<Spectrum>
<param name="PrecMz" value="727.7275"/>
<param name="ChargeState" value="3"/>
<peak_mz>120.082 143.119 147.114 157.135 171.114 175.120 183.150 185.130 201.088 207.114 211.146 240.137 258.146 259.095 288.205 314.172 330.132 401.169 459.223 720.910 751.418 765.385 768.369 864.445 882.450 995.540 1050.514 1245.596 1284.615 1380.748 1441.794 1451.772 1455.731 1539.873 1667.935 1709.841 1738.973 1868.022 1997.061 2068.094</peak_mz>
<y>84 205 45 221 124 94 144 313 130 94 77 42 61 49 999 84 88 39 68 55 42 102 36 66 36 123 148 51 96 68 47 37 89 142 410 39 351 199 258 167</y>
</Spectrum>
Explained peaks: y1+ +R at 175.12, y2+ +I at 288.21, y13++ at 720.91, y14+ +V at 1539.87, y16+ +GA at 1667.94, y17+ +A at 1738.97, y18+ +E at 1868.02, y19+ +E at 1997.06, y20+ +A at 2068.09, b2+ +IA at 185.13, b3+ +E at 314.17, a2+ at 157.14, internal AV-CO at 143.12, internal AV at 171.11, internal AE at 201.09, internal EE at 259.10, internal AEE at 330.13, internal AEEA at 401.17
Top candidate: IAEEAGAVAVMALERVPADIR (high)
Monoisotopic mass: 2180.1623 Da; Matched intensity: 71%; Bonds covered: 9 of 20; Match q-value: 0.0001; Observed mass: 2180.161 Da; Residues whose order the peaks leave open: G6-A7, A9-D19

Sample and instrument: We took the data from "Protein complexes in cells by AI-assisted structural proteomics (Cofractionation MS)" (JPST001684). The sample was taken from Bacillus subtilis subsp. subtilis str. 168. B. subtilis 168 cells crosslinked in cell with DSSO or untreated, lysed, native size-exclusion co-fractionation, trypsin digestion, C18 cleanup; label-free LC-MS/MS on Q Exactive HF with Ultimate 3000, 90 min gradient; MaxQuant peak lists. Recorded for this sample: strain: 168. Enzyme: trypsin.